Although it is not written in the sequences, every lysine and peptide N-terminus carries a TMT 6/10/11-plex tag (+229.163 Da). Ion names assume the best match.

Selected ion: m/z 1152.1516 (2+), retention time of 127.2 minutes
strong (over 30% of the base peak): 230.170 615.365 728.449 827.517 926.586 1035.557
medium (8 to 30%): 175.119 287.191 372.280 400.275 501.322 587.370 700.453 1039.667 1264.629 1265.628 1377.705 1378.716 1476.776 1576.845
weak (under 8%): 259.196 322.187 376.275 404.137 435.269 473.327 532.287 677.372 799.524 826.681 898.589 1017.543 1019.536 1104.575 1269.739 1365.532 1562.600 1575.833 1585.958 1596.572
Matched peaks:
175.119 y1
322.187 y2
435.269 y3
677.372 y6
1035.557 y10
1264.629 y13
1377.705 y14
1476.776 y15
1575.833 y16
287.191 b1
400.275 b2
501.322 b3
615.365 b4
728.449 b5
827.517 b6
926.586 b7
1039.667 b8
532.287 y4-NH3
1017.543 y10-H2O
259.196 a1
372.280 a2
473.327 a3
587.370 a4
700.453 a5
799.524 a6
898.589 a7
230.170 intact tag
1265.628 y13 iso1
1378.716 y14 iso1
1576.845 y16 iso1
Top hit: GITNLVVIGGDGSLTGANLFR
Chance of being right: 0.99
Elemental formula: C99[13C]4H172N27[15N]O31
Calculated monoisotopic mass: 2302.2848 Da
Mass error: +1.7 ppm
Intensity explained: 95%
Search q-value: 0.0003

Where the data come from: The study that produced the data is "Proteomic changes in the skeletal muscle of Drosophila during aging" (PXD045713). The sample comes from Drosophila melanogaster. Experimental condition: run type: fraction series; strain: w1118; material: thorax (skeletal muscle), male; mixed conditions: age 1 week and 8 weeks; fraction: 10. Proteolytic enzyme: trypsin. Spectra were recorded on Orbitrap Fusion using HCD fragmentation.